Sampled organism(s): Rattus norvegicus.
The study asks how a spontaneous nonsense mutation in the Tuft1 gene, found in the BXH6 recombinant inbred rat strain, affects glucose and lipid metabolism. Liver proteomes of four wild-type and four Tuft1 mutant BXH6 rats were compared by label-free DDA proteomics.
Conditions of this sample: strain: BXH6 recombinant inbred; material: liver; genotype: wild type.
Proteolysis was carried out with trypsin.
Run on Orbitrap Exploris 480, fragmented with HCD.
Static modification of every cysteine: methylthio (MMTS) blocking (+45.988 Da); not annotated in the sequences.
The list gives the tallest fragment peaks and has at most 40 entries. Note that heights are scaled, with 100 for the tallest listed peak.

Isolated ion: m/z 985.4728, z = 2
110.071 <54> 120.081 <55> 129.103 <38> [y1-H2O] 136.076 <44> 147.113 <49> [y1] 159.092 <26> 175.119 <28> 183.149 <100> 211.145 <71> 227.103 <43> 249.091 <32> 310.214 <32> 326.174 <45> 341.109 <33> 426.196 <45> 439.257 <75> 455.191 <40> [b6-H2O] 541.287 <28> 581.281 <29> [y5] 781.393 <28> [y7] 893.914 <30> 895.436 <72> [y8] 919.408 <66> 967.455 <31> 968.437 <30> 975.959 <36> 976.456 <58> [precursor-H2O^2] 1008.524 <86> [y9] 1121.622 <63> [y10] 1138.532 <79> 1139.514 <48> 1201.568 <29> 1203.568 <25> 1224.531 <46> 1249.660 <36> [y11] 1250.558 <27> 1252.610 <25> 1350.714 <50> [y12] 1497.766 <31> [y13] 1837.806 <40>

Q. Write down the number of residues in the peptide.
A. It contains 19 residues.

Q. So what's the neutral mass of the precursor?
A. Take the m/z, subtract 1.00728, multiply what remains by 2, and you get 1968.931 Da.

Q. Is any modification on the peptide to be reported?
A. Yes; oxidation on M7.

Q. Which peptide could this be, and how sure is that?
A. AGGTGEM[+15.9949]TQLLNSLCTAIK, near certain, 99%

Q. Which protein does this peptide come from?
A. Fructose-1,6-bisphosphatase 1 (Fbp1, P19112), residues 25 to 43.

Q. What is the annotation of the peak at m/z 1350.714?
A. The signal at m/z 1350.714 corresponds to y12, namely the last 12 residues (TQLLNSLCTAIK), charge 1+.

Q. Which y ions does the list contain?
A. y1, y5, y7, y8, y9, y10, y11, y12 and y13.